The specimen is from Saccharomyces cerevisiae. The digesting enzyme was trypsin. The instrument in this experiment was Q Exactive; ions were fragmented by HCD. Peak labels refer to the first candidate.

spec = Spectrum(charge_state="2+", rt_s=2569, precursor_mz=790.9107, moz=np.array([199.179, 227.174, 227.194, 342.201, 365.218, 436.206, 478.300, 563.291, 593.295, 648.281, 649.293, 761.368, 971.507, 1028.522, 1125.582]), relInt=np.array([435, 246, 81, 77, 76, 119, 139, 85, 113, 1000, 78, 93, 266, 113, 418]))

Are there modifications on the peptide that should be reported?
Negative.

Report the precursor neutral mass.
Subtract 1.00728 from the m/z and multiply the result by 2: 1579.807 Da.

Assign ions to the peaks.
436.206,y4
648.281,y6
761.368,y7
971.507,y9
1028.522,y10
1125.582,y11
563.291,y11++
227.174,b2
342.201,b3
593.295,b6-NH3
199.179,a2
365.218,internal PGPL
478.300,internal PGPLI

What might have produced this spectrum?
IIDNPGPLIPDSDSK (99%)

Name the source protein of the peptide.
Putative ATP-dependent RNA helicase YLR419W (YLR419W, Q06698), residues 531 to 545.

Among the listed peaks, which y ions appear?
y4, y6, y7, y9, y10 and y11.

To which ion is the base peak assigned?
The identity of the m/z 648.281 peak is y6: the last 6 residues (PDSDSK), charge 1+.

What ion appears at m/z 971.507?
The peak at m/z 971.507 is assigned to y9, which represents the last 9 residues (PLIPDSDSK), charge 1+.